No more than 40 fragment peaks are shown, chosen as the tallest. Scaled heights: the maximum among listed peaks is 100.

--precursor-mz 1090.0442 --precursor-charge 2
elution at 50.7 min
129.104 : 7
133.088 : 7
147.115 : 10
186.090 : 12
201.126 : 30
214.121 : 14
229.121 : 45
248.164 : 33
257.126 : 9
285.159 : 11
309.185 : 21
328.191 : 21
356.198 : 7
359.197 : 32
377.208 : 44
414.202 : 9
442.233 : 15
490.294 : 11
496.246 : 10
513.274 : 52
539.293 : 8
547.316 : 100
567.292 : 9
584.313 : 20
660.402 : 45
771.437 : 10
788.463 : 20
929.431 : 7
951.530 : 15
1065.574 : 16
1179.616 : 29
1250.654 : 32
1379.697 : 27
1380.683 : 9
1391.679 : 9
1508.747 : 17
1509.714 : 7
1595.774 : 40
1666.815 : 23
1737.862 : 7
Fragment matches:
y1	147.115
y2	248.164
y3	377.208
y4	490.294
y5	547.316
y6	660.402
y7	788.463
y8	951.530
y9	1065.574
y10	1179.616
y11	1250.654
y12	1379.697
y13	1508.747
y14	1595.774
y15	1666.815
y16	1737.862
b2	229.121
b3	328.191
b4	442.233
b5	513.274
b6	584.313
b9	929.431
y1-H2O	129.104
y3-H2O	359.197
y7-NH3	771.437
b5-NH3	496.246
a2	201.126
int. NA	186.090
int. VN	214.121
int. NAA	257.126
int. VNA	285.159
int. VNAA	356.198
Possible peptides: {"DIVNAASEEANNYQIGIETK": "secure"}
Formula: C92H147N25O36
Theoretical neutral mass: 2178.0441 Da
Share of listed intensity explained: 91%
Cleavages seen: 18 of 19
Source protein: Uncharacterized protein (RAK27_03275, A0AAW9JSW1)
Protein's organism: Carnobacterium maltaromaticum
Residues the ladder does not order: D1-I2

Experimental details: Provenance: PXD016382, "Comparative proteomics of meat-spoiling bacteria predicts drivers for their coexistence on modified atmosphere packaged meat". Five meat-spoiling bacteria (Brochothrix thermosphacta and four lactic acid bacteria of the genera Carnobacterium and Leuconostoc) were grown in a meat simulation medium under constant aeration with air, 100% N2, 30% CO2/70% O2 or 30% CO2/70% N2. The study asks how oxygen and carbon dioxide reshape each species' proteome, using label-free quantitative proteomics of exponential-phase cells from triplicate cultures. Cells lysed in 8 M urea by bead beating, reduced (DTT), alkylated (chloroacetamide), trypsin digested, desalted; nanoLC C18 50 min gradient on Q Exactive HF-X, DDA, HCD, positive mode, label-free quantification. Experimental condition: material: bacterial cells; medium: meat simulation medium; time: exponential growth phase. The protein sample was treated with trypsin for digestion. Mass spectrometer: Q Exactive HF-X. Fragmentation method: HCD.